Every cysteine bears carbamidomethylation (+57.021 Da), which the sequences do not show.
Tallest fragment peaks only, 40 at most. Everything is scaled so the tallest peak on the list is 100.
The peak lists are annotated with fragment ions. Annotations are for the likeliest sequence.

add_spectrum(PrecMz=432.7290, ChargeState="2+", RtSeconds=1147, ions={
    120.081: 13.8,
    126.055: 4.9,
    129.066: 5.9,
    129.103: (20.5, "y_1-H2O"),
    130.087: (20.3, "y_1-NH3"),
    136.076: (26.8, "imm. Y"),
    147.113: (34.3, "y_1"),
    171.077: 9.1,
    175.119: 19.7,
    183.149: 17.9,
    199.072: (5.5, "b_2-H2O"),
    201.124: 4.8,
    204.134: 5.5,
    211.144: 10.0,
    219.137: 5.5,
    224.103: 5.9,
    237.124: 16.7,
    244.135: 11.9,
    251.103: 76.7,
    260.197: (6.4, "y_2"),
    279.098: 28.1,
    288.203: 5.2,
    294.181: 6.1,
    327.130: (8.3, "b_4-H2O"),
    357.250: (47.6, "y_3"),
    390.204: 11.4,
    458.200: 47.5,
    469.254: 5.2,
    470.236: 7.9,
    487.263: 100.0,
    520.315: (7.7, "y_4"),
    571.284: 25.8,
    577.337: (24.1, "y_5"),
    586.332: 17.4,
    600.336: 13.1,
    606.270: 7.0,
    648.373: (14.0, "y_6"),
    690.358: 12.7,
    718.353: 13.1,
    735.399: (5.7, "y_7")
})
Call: ESAGYPIK [0.99]
Modified residues: none
Elemental formula: C39H61N9O13
Calculated mass: 863.4389 Da
Mass error: +5.3 ppm
Cleavages seen: 7 of 7
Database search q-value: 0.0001
Precursor neutral mass: 863.443 Da

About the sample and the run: Origin (species): Moorella thermoacetica ATCC 39073. Conditions of this sample: strain: ATCC 39073. Peptides were produced with trypsin as the protease. For these measurements the instrument was Orbitrap Fusion Lumos and fragmentation was done by HCD.